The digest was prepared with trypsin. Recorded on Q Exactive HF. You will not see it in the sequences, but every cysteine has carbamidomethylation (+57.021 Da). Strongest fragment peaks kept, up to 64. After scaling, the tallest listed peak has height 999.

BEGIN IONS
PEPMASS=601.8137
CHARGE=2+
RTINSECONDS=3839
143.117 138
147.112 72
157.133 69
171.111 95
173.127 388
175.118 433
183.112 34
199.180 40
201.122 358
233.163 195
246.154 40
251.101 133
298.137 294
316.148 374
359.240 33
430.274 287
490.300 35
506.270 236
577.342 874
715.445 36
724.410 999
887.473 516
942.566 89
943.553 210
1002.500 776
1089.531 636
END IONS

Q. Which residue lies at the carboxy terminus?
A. That is arginine (R).

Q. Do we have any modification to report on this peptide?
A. No modifications to list.

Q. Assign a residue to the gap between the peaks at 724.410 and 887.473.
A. With a residue mass of 163.063, tyrosine (Y) matches the gap of 163.063.

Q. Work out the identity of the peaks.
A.
175.118  y1
246.154  y2
359.240  y3
430.274  y4
577.342  y5
724.410  y6
887.473  y7
1002.500  y8
1089.531  y9
201.122  b2
316.148  b3
183.112  b2-H2O
298.137  b3-H2O
173.127  a2

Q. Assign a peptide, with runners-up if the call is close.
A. LSDYFFALAR 0.99